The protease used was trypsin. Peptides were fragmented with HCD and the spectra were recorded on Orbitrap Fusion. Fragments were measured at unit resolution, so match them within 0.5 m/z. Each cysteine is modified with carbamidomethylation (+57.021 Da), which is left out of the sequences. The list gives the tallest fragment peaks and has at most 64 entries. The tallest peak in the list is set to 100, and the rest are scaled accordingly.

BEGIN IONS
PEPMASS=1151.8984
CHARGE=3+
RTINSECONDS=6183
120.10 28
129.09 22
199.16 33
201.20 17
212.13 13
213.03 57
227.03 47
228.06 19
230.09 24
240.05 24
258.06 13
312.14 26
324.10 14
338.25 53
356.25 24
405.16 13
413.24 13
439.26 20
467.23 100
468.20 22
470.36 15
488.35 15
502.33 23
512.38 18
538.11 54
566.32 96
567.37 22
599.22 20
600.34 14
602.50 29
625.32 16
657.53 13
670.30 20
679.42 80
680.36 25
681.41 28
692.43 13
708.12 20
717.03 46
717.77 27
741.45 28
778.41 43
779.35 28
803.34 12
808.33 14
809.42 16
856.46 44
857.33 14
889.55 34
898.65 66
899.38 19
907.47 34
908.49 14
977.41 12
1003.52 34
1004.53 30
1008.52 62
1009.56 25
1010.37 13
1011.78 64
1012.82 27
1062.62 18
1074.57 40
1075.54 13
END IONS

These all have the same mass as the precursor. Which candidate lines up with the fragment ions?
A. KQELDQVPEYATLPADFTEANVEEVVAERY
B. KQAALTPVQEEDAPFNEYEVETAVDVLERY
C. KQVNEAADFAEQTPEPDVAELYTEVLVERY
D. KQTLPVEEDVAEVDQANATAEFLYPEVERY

Option C. The counts of b and y ions that match are 4 for A, 7 for B, 22 for C and 7 for D.

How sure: secure, 99%
Annotated peaks: imm(F) 120.10, b2(2+) 129.09, y2 338.25, b3 356.25, y3 467.23, y3 M+1 468.20, b4 470.36, b9(2+) 502.33, b10(2+) 538.11, y4 566.32, y4 M+1 567.37, b5 599.22, b11(2+) 602.50, b6 670.30, y5 679.42, y5 M+1 680.36, b13(2+) 717.03, b7 741.45, y6 778.41, y6 M+1 779.35, b8 856.46, b8 M+1 857.33, y7-H2O or y15-H2O(2+) 889.55, y15(2+) 898.65, y7 907.47, y7 M+1 908.49, b9 1003.52, y8 1008.52, y8 M+1 1009.56, y17(2+) 1011.78, b10 1074.57, b10 M+1 1075.54